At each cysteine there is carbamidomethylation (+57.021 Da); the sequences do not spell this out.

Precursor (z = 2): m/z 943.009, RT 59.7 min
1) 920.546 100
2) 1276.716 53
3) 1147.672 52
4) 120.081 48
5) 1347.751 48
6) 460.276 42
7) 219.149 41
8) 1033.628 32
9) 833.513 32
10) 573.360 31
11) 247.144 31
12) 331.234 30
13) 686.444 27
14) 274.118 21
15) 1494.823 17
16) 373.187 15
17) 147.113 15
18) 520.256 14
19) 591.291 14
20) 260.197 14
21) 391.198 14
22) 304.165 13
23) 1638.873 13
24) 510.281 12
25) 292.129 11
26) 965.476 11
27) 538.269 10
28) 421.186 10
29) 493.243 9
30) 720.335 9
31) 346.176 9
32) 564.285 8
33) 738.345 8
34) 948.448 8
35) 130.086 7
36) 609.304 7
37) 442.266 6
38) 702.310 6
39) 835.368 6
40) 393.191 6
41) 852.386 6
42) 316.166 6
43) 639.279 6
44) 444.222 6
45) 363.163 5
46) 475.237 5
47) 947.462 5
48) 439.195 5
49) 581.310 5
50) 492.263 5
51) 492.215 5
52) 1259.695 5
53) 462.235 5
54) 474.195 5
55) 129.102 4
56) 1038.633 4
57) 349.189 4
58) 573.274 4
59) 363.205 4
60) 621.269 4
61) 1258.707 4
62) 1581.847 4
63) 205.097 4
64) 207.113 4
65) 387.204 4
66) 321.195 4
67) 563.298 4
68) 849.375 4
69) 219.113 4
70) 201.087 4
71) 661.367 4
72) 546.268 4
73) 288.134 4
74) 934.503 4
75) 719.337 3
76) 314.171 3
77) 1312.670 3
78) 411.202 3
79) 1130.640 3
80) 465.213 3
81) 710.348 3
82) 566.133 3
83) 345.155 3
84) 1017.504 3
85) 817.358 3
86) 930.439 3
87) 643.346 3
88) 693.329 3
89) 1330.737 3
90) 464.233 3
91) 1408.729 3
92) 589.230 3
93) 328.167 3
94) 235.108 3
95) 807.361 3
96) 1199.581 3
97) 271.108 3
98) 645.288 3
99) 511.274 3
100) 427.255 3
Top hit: VFGSFAENLSFLLEALK
Conf.: very high, 99%
PTMs: none | Calculated mass: 1884.0033 Da | From protein: Origin recognition complex subunit 4 (ORC4, O43929) | Position in protein: 128-144 | Protein's organism: Homo sapiens | Residues whose order the peaks leave open: V1-F2
Fragment matches:
y1: 147.113
y2: 260.197
y3: 331.234
y4: 460.276
y5: 573.360
y6: 686.444
y7: 833.513
y8: 920.546
y9: 1033.628
y10: 1147.672
y11: 1276.716
y12: 1347.751
y13: 1494.823
y14: 1581.847
y15: 1638.873
b2: 247.144
b3: 304.165
b4: 391.198
b5: 538.269
b6: 609.304
b7: 738.345
b8: 852.386
b9: 965.476
b11: 1199.581
y1-H2O: 129.102
y1-NH3: 130.086
y4-H2O: 442.266
y10-NH3: 1130.640
y11-H2O: 1258.707
y11-NH3: 1259.695
b4-H2O: 373.187
b5-H2O: 520.256
b6-H2O: 591.291
b7-H2O: 720.335
b8-NH3: 835.368
b9-H2O: 947.462
b9-NH3: 948.448
a2: 219.149
a4: 363.205
a6: 581.310
a7: 710.348
precursor-NH3^2+: 934.503
internal AE: 201.087
internal FG: 205.097
internal SF-CO: 207.113
internal FA: 219.113
internal SF: 235.108
internal FGS-H2O: 274.118
internal FGS: 292.129
internal LEA: 314.171
internal GSFA: 363.163
internal LLEA: 427.255
internal FGSF: 439.195
internal NLSF: 462.235
imm F: 120.081

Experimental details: The sample under study is from Homo sapiens. The digestion used trypsin. Fragmentation type: HCD.